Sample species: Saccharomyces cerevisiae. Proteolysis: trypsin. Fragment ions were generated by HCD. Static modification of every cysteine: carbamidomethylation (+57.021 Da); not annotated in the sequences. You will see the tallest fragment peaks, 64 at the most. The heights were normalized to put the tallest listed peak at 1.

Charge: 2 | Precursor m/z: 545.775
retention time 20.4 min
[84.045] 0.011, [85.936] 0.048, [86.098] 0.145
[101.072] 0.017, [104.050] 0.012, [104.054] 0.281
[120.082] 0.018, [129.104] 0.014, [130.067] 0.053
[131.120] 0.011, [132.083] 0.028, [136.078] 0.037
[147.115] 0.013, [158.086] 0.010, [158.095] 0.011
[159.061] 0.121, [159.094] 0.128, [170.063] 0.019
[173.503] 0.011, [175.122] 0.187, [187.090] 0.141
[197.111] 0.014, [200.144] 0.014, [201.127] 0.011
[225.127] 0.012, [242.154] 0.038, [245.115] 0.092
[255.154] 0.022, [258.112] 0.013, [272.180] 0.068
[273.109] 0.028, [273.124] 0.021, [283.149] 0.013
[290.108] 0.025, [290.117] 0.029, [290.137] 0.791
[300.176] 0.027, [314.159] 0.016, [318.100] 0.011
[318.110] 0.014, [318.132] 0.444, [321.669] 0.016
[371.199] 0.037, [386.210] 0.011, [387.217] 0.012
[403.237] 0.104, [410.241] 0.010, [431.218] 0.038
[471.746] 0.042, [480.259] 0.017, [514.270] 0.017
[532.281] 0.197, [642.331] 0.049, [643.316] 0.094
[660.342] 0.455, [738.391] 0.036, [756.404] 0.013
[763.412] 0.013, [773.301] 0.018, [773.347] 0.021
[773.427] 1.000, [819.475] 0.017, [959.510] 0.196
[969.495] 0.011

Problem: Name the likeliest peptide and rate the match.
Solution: MWLQEIDR
Confidence: 0.99

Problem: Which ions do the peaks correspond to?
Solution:
- E-H2O immonium, 84.045
- L/I immonium, 86.098
- Q immonium, 101.072
- M immonium, 104.054
- y1-NH3+, 158.095
- W immonium, 159.094
- y1+, 175.122
- int(LQ), 242.154
- int(QE), 258.112
- int(WL-CO), 272.180
- y2-NH3+, 273.124
- a2+, 290.137
- int(WL), 300.176
- b2+, 318.132
- y5-H2O++, 321.669
- int(LQE), 371.199
- y3-NH3+, 386.210
- y6++, 387.217
- y3+, 403.237
- b3+, 431.218
- y7-NH3++, 471.746
- y7++, 480.259
- y4-H2O+, 514.270
- y4+, 532.281
- y5-H2O+, 642.331
- y5-NH3+, 643.316
- y5+, 660.342
- y6-NH3+, 756.404
- y6+, 773.427
- y7+, 959.510

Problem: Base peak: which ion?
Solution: m/z 773.427, ion y6+, the last 6 residues (LQEIDR), charge 1+.

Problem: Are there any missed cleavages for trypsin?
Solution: Missed sites: 0.

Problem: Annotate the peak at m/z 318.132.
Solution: m/z 318.132 is identified as b2+, representing the first 2 residues (MW), charge 1+.

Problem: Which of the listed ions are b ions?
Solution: b2 and b3.